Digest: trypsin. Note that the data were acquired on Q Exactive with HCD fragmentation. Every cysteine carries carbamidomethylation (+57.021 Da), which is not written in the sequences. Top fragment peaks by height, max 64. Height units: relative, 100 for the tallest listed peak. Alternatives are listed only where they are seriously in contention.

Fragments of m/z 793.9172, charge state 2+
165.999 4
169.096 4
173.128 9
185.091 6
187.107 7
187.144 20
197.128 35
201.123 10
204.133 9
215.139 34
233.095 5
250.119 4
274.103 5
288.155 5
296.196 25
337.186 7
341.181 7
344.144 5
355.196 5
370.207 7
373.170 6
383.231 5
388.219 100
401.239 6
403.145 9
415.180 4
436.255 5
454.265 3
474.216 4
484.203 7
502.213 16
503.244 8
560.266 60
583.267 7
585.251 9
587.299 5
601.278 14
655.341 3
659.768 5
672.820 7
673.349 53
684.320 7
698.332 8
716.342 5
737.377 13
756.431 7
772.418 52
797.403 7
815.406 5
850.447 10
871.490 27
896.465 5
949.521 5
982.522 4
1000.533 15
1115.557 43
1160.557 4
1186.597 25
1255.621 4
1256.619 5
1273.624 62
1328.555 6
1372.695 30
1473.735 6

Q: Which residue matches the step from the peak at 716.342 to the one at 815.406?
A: Measured gap 99.064 versus residue mass 99.068: a match to valine (V).

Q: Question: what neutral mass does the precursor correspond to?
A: Mass (neutral) 1585.820 Da, computed as (m/z − 1.00728) × 2.

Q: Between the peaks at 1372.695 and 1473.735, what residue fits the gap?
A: A difference of 101.040 is observed; it matches threonine (T), residue mass 101.048.

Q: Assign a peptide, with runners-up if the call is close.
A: {"ITVSADEVVIGDPSGK": 0.99}

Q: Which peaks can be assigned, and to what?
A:
mz,ion
204.133,y2
388.219,y4
503.244,y5
560.266,y6
673.349,y7
772.418,y8
871.490,y9
436.255,y9²⁺
1000.533,y10
1115.557,y11
1186.597,y12
1273.624,y13
1372.695,y14
1473.735,y15
737.377,y15²⁺
215.139,b2
401.239,b4
587.299,b6
716.342,b7
815.406,b8
187.107,y2-NH3
370.207,y4-H2O
655.341,y7-H2O
982.522,y10-H2O
1255.621,y13-H2O
1256.619,y13-NH3
197.128,b2-H2O
296.196,b3-H2O
383.231,b4-H2O
454.265,b5-H2O
698.332,b7-H2O
797.403,b8-H2O
896.465,b9-H2O
187.144,a2
173.128,internal-TV-CO
185.091,internal-PS
201.123,internal-TV
274.103,internal-SAD
288.155,internal-TVS
344.144,internal-DEV
373.170,internal-VSAD
403.145,internal-SADE
415.180,internal-ADEV